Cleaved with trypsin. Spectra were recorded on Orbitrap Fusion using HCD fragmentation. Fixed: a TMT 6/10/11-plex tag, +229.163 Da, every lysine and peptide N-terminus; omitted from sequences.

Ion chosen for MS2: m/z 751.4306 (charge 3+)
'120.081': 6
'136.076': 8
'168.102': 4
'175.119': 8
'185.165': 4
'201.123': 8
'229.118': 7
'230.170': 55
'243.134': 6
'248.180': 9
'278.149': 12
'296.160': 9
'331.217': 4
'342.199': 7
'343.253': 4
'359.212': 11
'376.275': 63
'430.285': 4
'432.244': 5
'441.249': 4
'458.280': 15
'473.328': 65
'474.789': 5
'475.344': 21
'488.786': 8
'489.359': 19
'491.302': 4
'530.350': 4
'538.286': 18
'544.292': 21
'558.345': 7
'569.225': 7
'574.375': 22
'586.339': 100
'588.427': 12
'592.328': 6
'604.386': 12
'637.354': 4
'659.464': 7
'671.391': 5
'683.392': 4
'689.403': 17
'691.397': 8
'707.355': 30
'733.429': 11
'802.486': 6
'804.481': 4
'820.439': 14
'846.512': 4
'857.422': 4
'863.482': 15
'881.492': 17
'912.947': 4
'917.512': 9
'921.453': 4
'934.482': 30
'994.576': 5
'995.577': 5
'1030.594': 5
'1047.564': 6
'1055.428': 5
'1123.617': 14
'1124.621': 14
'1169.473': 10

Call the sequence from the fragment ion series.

Precursor neutral mass is 2251.270 Da (m/z 751.4306, charge state 3+).

Here is the y series, read from the C-terminus and starting from water plus a proton (19.018):
y1 376.275: +357.257 = K(+229.16)
y2 473.328: +97.053 = P
y3 574.375: +101.047 = T
y4 689.403: +115.028 = D
y5 802.486: +113.083 = L/I
y6 917.512: +115.026 = D
y7 1030.594: +113.082 = L/I
Delta (MH+ - last y): 1221.68 = residues not identified by this step

Take a proton (1.007) as the start and read the b series from the N-terminus:
b1 359.212: +358.205 = E with the terminal +229.16
b2 458.280: +99.068 = V
b3 586.339: +128.059 = Q
b4 683.392: +97.053 = P
b6 881.492: +198.100 = a gap, perhaps P + T
b7 994.576: +113.084 = L/I
b8 1123.617: +129.041 = E

From b 1123.617, y 1030.594 and the neutral mass: 99.07 = V

Putting the steps together: EVQP{198.100}LEVLDLDTPK. This is not a full sequence. L = Leu or Ile.

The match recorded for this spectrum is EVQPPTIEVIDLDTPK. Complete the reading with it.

198.100: PT, 198.100 by calculation
Calculated mass 2251.272 Da; observed 2251.270 Da.

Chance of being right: 0.99
What each peak is:
b3	586.339
y2	473.328
y1	376.275
cleaved tag	230.170
y3	574.375
internal-PPTIE	538.286
b6	881.492
y4	689.403
b2	458.280
b6-18	863.482
b8 iso1	1124.621
b8	1123.617
internal-PPT-18	278.149
b1	359.212
internal-PPT	296.160
y6	917.512
internal-EV-28	201.123
a3	558.345
internal-EV	229.118
internal-IEV	342.199
internal-IE	243.134
y5	802.486
y4-18	671.391
y7	1030.594
b7 iso1	995.577
b7	994.576
a1	331.217
b4	683.392
internal-PPTIEV	637.354
a2	430.285